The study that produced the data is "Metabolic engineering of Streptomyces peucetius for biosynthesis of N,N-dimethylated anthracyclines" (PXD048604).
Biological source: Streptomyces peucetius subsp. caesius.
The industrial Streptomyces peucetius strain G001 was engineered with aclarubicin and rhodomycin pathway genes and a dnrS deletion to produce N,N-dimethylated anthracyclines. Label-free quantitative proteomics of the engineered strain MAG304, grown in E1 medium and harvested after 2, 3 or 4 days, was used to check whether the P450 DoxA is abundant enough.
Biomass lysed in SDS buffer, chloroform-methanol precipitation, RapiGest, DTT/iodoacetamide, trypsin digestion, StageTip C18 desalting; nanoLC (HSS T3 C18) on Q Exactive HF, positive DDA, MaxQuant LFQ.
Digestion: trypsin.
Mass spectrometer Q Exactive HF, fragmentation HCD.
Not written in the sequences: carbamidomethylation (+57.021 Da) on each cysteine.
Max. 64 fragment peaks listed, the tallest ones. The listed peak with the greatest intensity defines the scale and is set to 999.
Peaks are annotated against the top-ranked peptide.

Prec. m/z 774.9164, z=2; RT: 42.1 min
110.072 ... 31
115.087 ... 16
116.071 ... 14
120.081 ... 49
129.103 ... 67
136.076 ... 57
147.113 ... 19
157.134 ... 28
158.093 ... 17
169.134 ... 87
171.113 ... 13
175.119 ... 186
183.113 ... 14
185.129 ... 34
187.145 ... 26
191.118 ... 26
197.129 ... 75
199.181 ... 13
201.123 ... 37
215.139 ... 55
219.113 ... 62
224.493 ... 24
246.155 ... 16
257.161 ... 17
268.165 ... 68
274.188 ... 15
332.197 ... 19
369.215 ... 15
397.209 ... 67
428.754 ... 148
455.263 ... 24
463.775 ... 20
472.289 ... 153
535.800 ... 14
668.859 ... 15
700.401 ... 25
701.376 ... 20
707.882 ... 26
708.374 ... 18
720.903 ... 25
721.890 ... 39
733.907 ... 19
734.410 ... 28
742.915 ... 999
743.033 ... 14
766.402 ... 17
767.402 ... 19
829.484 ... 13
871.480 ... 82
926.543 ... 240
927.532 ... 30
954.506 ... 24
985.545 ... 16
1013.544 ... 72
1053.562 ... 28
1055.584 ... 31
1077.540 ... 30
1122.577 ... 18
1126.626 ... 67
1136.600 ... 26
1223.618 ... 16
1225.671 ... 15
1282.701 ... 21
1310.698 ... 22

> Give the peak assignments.
y(1) +R = 175.12; y(2) +V = 274.19; y(4) +PT = 472.29; y(6) +VE = 700.40; y(7) 2+ +R = 428.75; y(9) 2+ +VD = 535.80; y(12) 2+ +ALM(ox) = 701.38; b(2) +FA = 219.11; b(3) +L = 332.20; b(9) = 1077.54; y(1)-NH3 = 158.09; y(2)-NH3 = 257.16; y(4)-NH3 = 455.26; y(8)-NH3 = 954.51; y(9)-NH3 = 1053.56; b(9)-CH4SO = 1013.54; a(2) = 191.12; prec-CH4SO 2+ = 742.92; prec-NH3 2+ = 766.40; immonium F = 120.08

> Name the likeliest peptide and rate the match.
FALM(ox)VDRVEPTVR, 0.99